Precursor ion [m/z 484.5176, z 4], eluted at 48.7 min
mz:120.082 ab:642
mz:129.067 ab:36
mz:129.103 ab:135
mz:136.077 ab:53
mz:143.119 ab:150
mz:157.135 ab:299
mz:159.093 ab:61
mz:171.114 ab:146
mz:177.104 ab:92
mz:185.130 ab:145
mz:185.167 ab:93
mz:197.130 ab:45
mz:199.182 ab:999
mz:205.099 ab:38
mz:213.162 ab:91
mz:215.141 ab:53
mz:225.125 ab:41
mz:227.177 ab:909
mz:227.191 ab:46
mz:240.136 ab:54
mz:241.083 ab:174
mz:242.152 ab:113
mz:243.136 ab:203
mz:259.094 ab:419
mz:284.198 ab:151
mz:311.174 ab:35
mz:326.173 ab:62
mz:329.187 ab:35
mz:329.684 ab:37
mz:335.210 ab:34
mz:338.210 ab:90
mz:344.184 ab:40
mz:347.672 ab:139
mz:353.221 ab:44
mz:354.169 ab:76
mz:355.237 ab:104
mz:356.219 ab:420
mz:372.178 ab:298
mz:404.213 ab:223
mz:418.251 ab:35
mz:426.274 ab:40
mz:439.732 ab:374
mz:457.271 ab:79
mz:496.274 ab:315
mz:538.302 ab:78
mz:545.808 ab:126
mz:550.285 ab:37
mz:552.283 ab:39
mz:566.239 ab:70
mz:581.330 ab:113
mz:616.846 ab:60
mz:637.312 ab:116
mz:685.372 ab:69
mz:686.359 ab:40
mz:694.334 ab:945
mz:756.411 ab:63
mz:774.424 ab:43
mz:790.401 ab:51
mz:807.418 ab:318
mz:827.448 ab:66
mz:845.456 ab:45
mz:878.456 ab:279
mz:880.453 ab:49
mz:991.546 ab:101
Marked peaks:
120.082	Imm-F
129.103	y1-H2O
143.119	int. AV-CO
157.135	int. LA-CO
171.114	int. AV
177.104	int. GF-CO
185.130	int. LA
185.167	int. VL-CO
205.099	int. GF
213.162	int. VL
240.136	b2-H2O
242.152	int. LQ
284.198	int. AVL
347.672	y6^2
353.221	b3-H2O
355.237	int. AAVL
404.213	y7^2
439.732	y8^2
496.274	y9^2
538.302	b5-H2O
545.808	y10^2
550.285	y4
581.330	y11^2
616.846	y12^2
637.312	y5
685.372	b6-H2O
686.359	b6-NH3
694.334	y6
756.411	b7-H2O
774.424	b7
807.418	y7
827.448	b8-H2O
845.456	b8
878.456	y8
991.546	y9
Match: EKLQGFAAVLAIGSSRC(cam)K
Assignment confidence: 99%
Calculated monoisotopic mass: 1934.0408 Da; Error: +0.3 ppm; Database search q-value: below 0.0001; Precursor neutral mass: 1934.041 Da; Residues the ladder does not order: E1-F6, S15-K18

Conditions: The proteins were cleaved with trypsin. MS/MS on Orbitrap Exploris 480, fragmentation by HCD.